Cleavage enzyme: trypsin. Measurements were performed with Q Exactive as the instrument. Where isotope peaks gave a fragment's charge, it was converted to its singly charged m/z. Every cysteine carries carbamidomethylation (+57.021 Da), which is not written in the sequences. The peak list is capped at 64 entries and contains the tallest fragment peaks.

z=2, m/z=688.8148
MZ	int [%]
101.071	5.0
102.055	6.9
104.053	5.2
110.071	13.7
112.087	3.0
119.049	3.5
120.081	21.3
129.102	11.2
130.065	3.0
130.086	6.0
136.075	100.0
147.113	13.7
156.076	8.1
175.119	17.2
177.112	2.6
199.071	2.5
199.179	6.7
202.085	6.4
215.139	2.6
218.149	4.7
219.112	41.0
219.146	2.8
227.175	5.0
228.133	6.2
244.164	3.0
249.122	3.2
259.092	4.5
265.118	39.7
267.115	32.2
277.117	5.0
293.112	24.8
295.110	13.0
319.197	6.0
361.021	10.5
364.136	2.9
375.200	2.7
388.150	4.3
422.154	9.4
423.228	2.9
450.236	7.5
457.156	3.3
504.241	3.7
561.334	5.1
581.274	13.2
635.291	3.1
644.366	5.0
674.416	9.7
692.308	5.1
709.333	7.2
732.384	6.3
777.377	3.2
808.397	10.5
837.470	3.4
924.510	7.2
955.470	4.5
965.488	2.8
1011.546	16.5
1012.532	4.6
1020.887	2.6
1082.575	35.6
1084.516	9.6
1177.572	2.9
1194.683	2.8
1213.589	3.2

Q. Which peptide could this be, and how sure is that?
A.
#1 YEEFVQMMTAK: very strong

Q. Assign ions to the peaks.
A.
147.113: y1
218.149: y2
319.197: y3
450.236: y4
581.274: y5
709.333: y6
808.397: y7
955.470: y8
1084.516: y9
293.112: b2
422.154: b3
129.102: y1-H2O
130.086: y1-NH3
692.308: y6-NH3
265.118: a2
228.133: VQ internal
249.122: EF-CO internal
259.092: EE internal
277.117: EF internal
364.136: MMT internal
375.200: FVQ internal
504.241: EFVQ internal
101.071: Q immonium
102.055: E immonium
104.053: M immonium
120.081: F immonium
136.075: Y immonium

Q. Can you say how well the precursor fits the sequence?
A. Theoretical m/z 688.8149; mass error -0.1 ppm.

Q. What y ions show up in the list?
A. y1, y2, y3, y4, y5, y6, y7, y8 and y9.

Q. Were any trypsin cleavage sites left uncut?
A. No missed cleavages.